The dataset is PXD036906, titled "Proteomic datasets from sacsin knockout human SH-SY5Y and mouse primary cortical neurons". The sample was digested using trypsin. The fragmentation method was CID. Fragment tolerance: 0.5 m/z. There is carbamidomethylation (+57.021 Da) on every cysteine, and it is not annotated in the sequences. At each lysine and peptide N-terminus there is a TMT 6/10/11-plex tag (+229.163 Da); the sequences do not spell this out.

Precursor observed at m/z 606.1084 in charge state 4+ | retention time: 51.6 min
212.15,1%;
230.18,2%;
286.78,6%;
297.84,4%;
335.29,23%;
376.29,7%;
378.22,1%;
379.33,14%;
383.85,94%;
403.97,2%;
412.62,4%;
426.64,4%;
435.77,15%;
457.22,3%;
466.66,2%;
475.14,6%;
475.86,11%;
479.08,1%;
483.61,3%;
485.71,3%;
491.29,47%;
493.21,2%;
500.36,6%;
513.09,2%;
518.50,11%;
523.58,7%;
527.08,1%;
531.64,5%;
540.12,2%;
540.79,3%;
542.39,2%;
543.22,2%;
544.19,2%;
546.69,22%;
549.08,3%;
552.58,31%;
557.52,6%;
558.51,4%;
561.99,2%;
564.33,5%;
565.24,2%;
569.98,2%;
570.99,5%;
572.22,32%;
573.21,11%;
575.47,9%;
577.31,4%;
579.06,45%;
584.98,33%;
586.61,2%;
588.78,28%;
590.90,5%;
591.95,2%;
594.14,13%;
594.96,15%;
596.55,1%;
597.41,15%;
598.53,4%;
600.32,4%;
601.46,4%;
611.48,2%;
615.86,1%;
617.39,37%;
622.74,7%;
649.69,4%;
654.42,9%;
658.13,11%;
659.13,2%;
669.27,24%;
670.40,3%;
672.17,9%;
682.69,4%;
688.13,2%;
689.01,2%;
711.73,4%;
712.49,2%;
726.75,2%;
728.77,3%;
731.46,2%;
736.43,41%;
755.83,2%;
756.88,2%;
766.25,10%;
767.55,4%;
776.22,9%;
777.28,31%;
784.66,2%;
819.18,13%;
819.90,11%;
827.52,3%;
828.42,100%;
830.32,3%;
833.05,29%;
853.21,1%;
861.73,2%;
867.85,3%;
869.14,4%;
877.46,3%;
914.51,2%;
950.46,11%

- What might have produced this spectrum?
  LNHYLEDKPSPPPVK - near certain

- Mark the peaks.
  335.29 y4^2+, 379.33 b4^2+, 383.85 y5^2+, 435.77 b5^2+, 475.86 y7^2+, 491.29 b8^3+, 552.58 b10^3+, 572.22 y3, 573.21 y3 iso1, 584.98 b11^3+, 594.14 b3, 617.39 b12^3+, 654.42 y8^2+, 669.27 y4, 670.40 y4 iso1, 736.43 b8^2+, 766.25 y5, 828.42 b10^2+, 833.05 y11^2+, 950.46 y7

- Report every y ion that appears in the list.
  y3, y4, y5, y7, y8 and y11.

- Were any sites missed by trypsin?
  No missed sites.